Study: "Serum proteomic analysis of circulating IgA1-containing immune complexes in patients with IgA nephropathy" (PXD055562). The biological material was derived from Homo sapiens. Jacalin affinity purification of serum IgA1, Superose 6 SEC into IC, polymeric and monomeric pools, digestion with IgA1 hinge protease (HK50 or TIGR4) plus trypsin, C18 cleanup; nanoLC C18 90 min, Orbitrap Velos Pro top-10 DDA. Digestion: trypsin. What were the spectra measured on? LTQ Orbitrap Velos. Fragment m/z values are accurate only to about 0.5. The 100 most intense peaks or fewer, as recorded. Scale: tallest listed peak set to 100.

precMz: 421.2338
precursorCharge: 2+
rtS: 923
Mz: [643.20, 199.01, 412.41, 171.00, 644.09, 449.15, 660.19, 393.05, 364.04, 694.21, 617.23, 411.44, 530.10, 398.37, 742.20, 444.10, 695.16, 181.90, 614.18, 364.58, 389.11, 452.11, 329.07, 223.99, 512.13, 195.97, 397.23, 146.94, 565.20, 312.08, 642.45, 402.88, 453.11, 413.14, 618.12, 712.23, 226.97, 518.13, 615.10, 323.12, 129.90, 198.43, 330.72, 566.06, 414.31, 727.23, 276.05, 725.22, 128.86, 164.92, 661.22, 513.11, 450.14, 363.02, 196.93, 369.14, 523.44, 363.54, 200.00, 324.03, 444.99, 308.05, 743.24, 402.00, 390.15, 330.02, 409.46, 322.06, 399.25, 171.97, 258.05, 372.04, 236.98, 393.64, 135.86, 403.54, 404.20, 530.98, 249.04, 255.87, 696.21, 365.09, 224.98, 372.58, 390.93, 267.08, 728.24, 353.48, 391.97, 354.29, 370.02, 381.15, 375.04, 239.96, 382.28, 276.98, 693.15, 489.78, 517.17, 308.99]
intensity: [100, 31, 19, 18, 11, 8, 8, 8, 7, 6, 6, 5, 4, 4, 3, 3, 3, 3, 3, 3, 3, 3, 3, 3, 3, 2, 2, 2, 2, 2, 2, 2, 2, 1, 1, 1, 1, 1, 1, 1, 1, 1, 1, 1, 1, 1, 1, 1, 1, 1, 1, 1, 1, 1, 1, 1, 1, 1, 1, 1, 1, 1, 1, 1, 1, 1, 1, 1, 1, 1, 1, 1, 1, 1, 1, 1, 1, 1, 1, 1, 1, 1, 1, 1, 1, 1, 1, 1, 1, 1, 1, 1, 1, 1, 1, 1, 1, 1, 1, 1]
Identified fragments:
y1+ 181.90
y3+ 393.05
y4+ 530.10
y5+ 643.20
y6+ 742.20
b2+ 199.01
b4+ 449.15
b6+ 660.19
y4-H2O+ 512.13
a2+ 171.00
p-H2O++ 412.41
b4+ isotope 450.14
y4-H2O+ isotope 513.11
y4+ isotope 530.98
y5+ isotope 644.09
b6+ isotope 661.22
y6+ isotope 743.24
Top hit: VVLHPNY (prob. 98%)
Molecular formula: C40H60N10O10
Matched intensity: 67%
Backbone bonds with an ion: 5 of 6
Termini: one end was not made by the enzyme
Residues the ladder does not order: P5-N6